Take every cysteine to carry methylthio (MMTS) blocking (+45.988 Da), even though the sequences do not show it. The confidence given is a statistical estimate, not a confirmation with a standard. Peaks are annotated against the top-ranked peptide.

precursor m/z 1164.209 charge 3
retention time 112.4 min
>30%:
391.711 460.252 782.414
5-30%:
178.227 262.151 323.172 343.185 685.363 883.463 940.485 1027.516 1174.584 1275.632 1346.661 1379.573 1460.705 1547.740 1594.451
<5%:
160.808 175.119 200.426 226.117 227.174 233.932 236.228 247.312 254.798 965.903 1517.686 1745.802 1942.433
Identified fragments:
* 175.119 = y1
* 262.151 = y2
* 460.252 = y4
* 685.363 = y6
* 343.185 = y6++
* 782.414 = y7
* 391.711 = y7++
* 883.463 = y8
* 940.485 = y9
* 1027.516 = y10
* 1174.584 = y11
* 1275.632 = y12
* 1346.661 = y13
* 1460.705 = y14
* 1547.740 = y15
* 1745.802 = precursor++
* 226.117 = internal PQ
* 323.172 = internal PPQ
Match: IMSAESSSSTETSVVSSSSVSNATFSGTPPQPTSR (0.90)
PTMs: none; Molecular formula: C142H232N40O60S; Calculated mass: 3489.6053 Da; Intensity explained: 82%; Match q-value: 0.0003; Order taken from the database: I1-V20, P30-Q31, P32-T33

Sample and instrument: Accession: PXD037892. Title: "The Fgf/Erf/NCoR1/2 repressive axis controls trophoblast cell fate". Source species: Mus musculus. Sample details: strain: TSGFP trophoblast stem cell line; material: trophoblast stem cells; genotype: Tbl1x-3xFlag overexpression; treatment: PD0325901; dose: 3 µM; extract: anti-FLAG co-immunoprecipitation of nuclear extract, on-bead digest; method: Orbitrap Fusion Lumos. For digestion, trypsin was used. Fragmentation by HCD.